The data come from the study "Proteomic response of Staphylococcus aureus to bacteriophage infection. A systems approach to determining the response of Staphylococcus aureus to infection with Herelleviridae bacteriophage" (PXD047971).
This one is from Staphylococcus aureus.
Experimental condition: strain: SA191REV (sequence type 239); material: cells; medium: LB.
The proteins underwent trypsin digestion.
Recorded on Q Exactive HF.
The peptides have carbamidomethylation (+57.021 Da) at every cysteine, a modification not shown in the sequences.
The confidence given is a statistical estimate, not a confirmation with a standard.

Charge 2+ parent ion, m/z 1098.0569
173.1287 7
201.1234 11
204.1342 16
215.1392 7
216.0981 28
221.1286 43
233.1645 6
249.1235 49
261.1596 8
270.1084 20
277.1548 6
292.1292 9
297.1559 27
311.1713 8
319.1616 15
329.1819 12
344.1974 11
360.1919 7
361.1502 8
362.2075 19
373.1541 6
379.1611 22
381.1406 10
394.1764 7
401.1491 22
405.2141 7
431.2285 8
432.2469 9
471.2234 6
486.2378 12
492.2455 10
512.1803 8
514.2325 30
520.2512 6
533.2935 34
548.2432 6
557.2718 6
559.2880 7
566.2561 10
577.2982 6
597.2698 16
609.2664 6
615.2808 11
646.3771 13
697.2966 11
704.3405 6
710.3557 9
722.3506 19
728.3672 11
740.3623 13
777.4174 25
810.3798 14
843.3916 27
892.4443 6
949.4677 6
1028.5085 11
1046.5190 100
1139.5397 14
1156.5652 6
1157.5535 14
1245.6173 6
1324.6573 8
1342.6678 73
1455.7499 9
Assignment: TFLSQYLPAQPGDMITLDGK
Confidence: 0.99
Molecular formula: C99H155N23O31S | Calculated mass: 2194.0980 Da | Precursor error: +0.6 ppm | Intensity explained: 81% | Bonds covered: 15 of 19 | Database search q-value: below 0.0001 | From protein: tRNA-specific 2-thiouridylase MnmA (mnmA, Q931Q6) | Species: Staphylococcus aureus | Precursor neutral mass: 2194.099 Da | Residues the ladder does not order: T1-F2, S4-Q5, A9-Q10, G19-K20
Annotation: internal LS-CO at 173.1287 | internal LS at 201.1234 | y2 at 204.1342 | internal IT at 215.1392 | internal SQ at 216.0981 | a2 at 221.1286 | internal FL-CO at 233.1645 | b2 at 249.1235 | internal FL at 261.1596 | internal PGD at 270.1084 | internal YL at 277.1548 | internal QY at 292.1292 | internal PAQ at 297.1559 | internal LSQ-H2O at 311.1713 | y3 at 319.1616 | internal LSQ at 329.1819 | b3-H2O at 344.1974 | internal SQY-H2O at 361.1502 | b3 at 362.2075 | internal SQY at 379.1611 | internal PGDM at 401.1491 | internal QYL at 405.2141 | b4-H2O at 431.2285 | y4 at 432.2469 | internal LSQY at 492.2455 | internal PGDMI at 514.2325 | y5 at 533.2935 | b5-H2O at 559.2880 | internal PAQPGD at 566.2561 | b5 at 577.2982 | internal PGDMIT at 615.2808 | y6 at 646.3771 | b6-H2O at 722.3506 | b6 at 740.3623 | y7 at 777.4174 | y8 at 892.4443 | y9 at 949.4677 | y10-H2O at 1028.5085 | y10 at 1046.5190 | y11-H2O at 1156.5652 | y11-NH3 at 1157.5535 | y12 at 1245.6173 | y13-H2O at 1324.6573 | y13 at 1342.6678 | y14 at 1455.7499